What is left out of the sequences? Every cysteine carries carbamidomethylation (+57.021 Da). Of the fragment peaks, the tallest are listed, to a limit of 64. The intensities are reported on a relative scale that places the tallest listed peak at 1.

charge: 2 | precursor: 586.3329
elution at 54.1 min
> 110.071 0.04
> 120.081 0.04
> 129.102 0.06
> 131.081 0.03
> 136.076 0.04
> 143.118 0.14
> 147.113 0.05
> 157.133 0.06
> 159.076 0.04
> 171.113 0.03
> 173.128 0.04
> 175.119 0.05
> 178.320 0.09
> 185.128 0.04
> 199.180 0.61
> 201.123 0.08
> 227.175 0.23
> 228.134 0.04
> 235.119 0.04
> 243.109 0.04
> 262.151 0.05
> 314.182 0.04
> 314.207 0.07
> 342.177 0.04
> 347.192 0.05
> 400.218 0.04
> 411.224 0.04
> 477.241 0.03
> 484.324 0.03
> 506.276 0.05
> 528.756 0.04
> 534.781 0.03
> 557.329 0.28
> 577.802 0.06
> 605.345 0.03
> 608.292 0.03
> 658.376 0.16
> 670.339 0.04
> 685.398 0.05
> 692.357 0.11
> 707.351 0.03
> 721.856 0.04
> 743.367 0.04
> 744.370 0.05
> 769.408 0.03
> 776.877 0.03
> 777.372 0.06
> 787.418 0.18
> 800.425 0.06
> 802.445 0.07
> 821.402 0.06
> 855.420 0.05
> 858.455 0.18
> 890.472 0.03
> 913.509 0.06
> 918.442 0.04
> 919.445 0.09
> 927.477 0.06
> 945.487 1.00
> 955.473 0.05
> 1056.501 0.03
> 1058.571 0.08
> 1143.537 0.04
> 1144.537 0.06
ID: LLSAETPLAEK (prob. 99%)
Chemical formula: C52H90N12O18 | Calculated mass: 1170.6496 Da | Matched intensity: 61% | Bond coverage: 8 of 10 | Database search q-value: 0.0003 | Precursor neutral mass: 1170.651 Da | Residues the ladder does not order: P7-L8, A9-E10
Assignments:
> 110.071 0.04 unassigned
> 120.081 0.04 unassigned
> 129.102 0.06 y1-H2O
> 131.081 0.03 int SA-CO
> 136.076 0.04 unassigned
> 143.118 0.14 unassigned
> 147.113 0.05 y1
> 157.133 0.06 int LA-CO
> 159.076 0.04 int SA
> 171.113 0.03 unassigned
> 173.128 0.04 int LS-CO
> 175.119 0.05 unassigned
> 178.320 0.09 unassigned
> 185.128 0.04 int LA
> 199.180 0.61 a2
> 201.123 0.08 int LS
> 227.175 0.23 b2
> 228.134 0.04 unassigned
> 235.119 0.04 unassigned
> 243.109 0.04 unassigned
> 262.151 0.05 unassigned
> 314.182 0.04 unassigned
> 314.207 0.07 b3
> 342.177 0.04 unassigned
> 347.192 0.05 y3
> 400.218 0.04 unassigned
> 411.224 0.04 int PLAE
> 477.241 0.03 unassigned
> 484.324 0.03 unassigned
> 506.276 0.05 unassigned
> 528.756 0.04 unassigned
> 534.781 0.03 unassigned
> 557.329 0.28 y5
> 577.802 0.06 unassigned
> 605.345 0.03 unassigned
> 608.292 0.03 unassigned
> 658.376 0.16 y6
> 670.339 0.04 unassigned
> 685.398 0.05 unassigned
> 692.357 0.11 unassigned
> 707.351 0.03 unassigned
> 721.856 0.04 unassigned
> 743.367 0.04 unassigned
> 744.370 0.05 unassigned
> 769.408 0.03 y7-H2O
> 776.877 0.03 unassigned
> 777.372 0.06 unassigned
> 787.418 0.18 y7
> 800.425 0.06 unassigned
> 802.445 0.07 unassigned
> 821.402 0.06 unassigned
> 855.420 0.05 unassigned
> 858.455 0.18 y8
> 890.472 0.03 unassigned
> 913.509 0.06 unassigned
> 918.442 0.04 unassigned
> 919.445 0.09 unassigned
> 927.477 0.06 y9-H2O
> 945.487 1.00 y9
> 955.473 0.05 unassigned
> 1056.501 0.03 unassigned
> 1058.571 0.08 y10
> 1143.537 0.04 unassigned
> 1144.537 0.06 unassigned

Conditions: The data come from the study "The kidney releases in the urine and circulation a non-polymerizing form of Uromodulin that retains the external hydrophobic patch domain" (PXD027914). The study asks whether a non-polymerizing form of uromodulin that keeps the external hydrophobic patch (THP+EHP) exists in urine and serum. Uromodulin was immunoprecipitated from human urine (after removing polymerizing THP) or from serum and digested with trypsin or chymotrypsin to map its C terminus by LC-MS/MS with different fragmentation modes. Experimental condition: organism: Homo sapiens; method: Orbitrap Fusion Lumos, trypsin digest, EThcD. Digested with trypsin. Peptides were fragmented with HCD.